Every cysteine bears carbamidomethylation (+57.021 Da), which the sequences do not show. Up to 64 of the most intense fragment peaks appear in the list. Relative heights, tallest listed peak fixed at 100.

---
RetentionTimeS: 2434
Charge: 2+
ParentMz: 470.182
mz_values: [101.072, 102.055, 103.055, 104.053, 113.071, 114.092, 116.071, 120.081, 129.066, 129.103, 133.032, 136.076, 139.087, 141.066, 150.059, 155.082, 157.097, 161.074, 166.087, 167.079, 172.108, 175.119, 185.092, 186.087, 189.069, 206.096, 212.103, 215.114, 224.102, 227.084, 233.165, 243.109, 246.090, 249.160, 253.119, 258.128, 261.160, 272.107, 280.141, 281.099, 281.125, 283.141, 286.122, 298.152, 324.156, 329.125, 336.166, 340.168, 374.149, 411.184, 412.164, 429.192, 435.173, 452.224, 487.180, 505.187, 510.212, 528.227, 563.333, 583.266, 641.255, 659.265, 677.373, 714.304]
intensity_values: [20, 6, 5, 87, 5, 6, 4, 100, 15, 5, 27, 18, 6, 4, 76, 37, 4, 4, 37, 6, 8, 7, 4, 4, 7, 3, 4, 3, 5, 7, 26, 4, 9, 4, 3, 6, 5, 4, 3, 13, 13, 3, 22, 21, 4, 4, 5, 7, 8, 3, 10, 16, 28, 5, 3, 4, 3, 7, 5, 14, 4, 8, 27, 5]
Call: GAGGMMPGMM, 0.99
Mods: none
Cleavages seen: 7 of 9
Observed mass: 938.349 Da
Order taken from the database: G1-A2, P7-G8
Annotated peaks: 150.059 is y1, 281.099 is y2, 435.173 is y4, 129.066 is b2, 186.087 is b3, 243.109 is b4, 374.149 is b5, 505.187 is b6, 659.265 is b8, 487.180 is b6-H2O, 641.255 is b8-H2O, 101.072 is a2, 215.114 is a4, 246.090 is int. GGM, 286.122 is int. MPG, 104.053 is immonium M

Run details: Enzymatic digestion was performed using trypsin. Mass spectrometer Q Exactive HF, fragmentation HCD.